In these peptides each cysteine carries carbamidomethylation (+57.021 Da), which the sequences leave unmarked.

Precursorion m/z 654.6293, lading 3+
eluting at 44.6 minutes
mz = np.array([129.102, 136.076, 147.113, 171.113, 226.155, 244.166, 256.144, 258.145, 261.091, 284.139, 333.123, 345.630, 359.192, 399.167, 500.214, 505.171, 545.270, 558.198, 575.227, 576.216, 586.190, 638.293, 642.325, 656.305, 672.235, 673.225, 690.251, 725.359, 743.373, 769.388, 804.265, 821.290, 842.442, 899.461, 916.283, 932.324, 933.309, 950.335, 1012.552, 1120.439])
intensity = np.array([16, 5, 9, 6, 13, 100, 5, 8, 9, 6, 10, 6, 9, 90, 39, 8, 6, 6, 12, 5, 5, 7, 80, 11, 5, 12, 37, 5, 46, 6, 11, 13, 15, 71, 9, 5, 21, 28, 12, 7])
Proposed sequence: NAM[+15.9949]NQDMEIGVTPWDPK (prob. 99%)
Modifications: oxidation on M3; Molecular formula: C83H128N22O29S2; Error: +0.1 ppm; Share of listed intensity explained: 93%; Neutral mass: 1960.866 Da
Explained peaks:
129.102 y1-H2O
147.113 y1
171.113 int. IG
226.155 y2-H2O
244.166 y2
256.144 int. PW-CO
258.145 int. GVT
261.091 int. ME
284.139 int. PW
333.123 b3
359.192 y3
399.167 int. PWD
500.214 int. TPWD
505.171 int. M[+15.9949]NQD
545.270 y4
558.198 b5-NH3
575.227 b5
642.325 y5
672.235 b6-H2O
673.225 b6-NH3
690.251 b6
725.359 y6-H2O
743.373 y6
804.265 b7-NH3
821.290 b7
842.442 y7
899.461 y8
932.324 b8-H2O
933.309 b8-NH3
950.335 b8
1012.552 y9
1120.439 b10

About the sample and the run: organism=Homo sapiens. For digestion, trypsin was used. Precursors were fragmented using HCD.